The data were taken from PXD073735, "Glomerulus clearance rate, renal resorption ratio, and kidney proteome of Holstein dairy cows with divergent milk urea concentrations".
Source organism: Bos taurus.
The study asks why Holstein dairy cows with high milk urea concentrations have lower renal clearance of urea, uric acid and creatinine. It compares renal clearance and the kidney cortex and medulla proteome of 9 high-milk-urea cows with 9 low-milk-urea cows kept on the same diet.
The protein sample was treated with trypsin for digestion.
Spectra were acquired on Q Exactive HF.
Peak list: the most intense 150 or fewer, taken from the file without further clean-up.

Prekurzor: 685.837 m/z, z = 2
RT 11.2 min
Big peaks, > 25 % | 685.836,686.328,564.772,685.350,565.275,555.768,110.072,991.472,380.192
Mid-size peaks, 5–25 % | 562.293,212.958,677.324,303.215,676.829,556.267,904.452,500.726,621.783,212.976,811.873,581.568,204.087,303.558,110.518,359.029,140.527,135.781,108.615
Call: IEHSNLDGSDRK
Probability correct: 0.99
Mods: none | Elemental formula: C55H91N19O22 | Monoisotopic mass: 1369.6586 Da | Matched intensity: 61% | Protein: Low-density lipoprotein receptor-related protein 2 (LRP2, F1N6H1) | Protein positions: 895-906 | Observed mass: 1369.659 Da | Stretches of unproven order: I1-E2, N5-L6, G8-D10, R11-K12
What each peak is: 303.215 (y2); 562.293 (y5); 677.324 (y6); 904.452 (y8); 991.472 (y9); 564.772 (y10^2); 380.192 (b3); 555.768 (y10-H2O^2); 676.829 (parent-H2O^2); 685.836 (parent^2); 110.072 (imm(H)); 556.267 (y10-H2O^2+i); 565.275 (y10^2+i)